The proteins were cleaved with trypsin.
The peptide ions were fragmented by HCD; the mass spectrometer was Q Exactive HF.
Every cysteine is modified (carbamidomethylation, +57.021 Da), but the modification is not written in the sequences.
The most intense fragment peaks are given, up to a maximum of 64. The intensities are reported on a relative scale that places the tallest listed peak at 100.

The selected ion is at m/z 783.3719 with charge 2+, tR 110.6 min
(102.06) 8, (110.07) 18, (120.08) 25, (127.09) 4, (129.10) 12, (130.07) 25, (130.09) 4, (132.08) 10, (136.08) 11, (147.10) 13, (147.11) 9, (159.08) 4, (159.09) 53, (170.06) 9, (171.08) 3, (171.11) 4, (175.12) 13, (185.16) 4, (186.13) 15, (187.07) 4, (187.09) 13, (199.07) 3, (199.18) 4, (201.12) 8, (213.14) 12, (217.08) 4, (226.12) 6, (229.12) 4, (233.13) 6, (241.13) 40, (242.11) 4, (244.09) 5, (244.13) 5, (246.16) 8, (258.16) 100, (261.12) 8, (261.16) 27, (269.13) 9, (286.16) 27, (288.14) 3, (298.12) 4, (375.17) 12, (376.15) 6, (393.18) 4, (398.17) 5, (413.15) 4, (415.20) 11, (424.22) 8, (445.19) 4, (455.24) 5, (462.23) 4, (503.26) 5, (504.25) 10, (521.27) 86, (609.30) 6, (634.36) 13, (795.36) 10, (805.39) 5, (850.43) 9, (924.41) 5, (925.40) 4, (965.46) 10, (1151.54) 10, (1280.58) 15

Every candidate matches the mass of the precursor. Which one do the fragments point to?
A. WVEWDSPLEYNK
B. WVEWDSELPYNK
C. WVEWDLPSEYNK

B
A count of matched b and y ions gives 9 for A, 11 for B and 9 for C.

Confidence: 99%
Labelled peaks:
* 147.11 = y1 +K
* 261.16 = y2 +N
* 424.22 = y3 +Y
* 521.27 = y4 +P
* 634.36 = y5 +L
* 850.43 = y7 +SE
* 965.46 = y8 +D
* 1151.54 = y9 +W
* 1280.58 = y10 +E
* 286.16 = b2 +WV
* 415.20 = b3 +E
* 129.10 = y1-H2O
* 130.09 = y1-NH3
* 244.13 = y2-NH3
* 503.26 = y4-H2O
* 504.25 = y4-NH3
* 258.16 = a2
* 199.07 = internal SE-H2O
* 201.12 = internal VE-CO
* 217.08 = internal SE
* 229.12 = internal VE
* 233.13 = internal PY-CO
* 261.12 = internal PY
* 375.17 = internal PYN
* 445.19 = internal DSEL
* 102.06 = immonium E
* 136.08 = immonium Y
* 159.09 = immonium W